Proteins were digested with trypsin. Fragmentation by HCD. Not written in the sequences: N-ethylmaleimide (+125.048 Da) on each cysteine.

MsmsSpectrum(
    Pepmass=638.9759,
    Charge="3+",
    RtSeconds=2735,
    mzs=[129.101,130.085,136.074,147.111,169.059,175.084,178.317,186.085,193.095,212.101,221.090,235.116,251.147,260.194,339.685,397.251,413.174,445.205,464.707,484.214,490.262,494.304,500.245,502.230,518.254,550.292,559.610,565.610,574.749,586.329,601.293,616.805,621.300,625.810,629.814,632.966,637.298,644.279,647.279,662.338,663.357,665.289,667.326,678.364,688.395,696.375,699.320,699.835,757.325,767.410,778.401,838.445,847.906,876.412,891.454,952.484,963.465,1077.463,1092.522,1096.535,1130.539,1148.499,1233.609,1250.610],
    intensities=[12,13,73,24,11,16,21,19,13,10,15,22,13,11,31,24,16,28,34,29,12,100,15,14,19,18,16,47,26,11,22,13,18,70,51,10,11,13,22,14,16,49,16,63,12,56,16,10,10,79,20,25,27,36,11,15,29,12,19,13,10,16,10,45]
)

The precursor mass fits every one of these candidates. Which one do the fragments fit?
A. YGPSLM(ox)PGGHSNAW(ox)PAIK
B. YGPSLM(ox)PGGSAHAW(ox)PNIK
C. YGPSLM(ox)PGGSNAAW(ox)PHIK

C, which is YGPSLM(ox)PGGSNAAW(ox)PHIK.

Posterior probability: 0.90
Ion assignments: {"129.101": "y1-18", "130.085": "y1-17", "136.074": "imm. Y", "147.111": "y1", "186.085": "int. NA", "193.095": "a2", "212.101": "int. PGG", "221.090": "b2", "235.116": "int. PH", "251.147": "int. HI", "260.194": "y2", "397.251": "y3", "413.174": "int. PGGSN", "445.205": "int. PSLM(ox)", "490.262": "a5", "494.304": "y4", "500.245": "b5-18", "518.254": "b5", "565.610": "y16(3+)", "601.293": "b6-64", "616.805": "y12-18(2+)", "625.810": "y12(2+)", "632.966": "parent-18(3+)", "637.298": "a6", "647.279": "b6-18", "665.289": "b6", "667.326": "y13-64(2+)", "696.375": "y5", "699.320": "y13(2+)", "767.410": "y6", "838.445": "y7", "847.906": "y16(2+)", "876.412": "y17(2+)", "952.484": "y8", "1077.463": "b11", "1096.535": "y10", "1148.499": "b12", "1250.610": "y12"}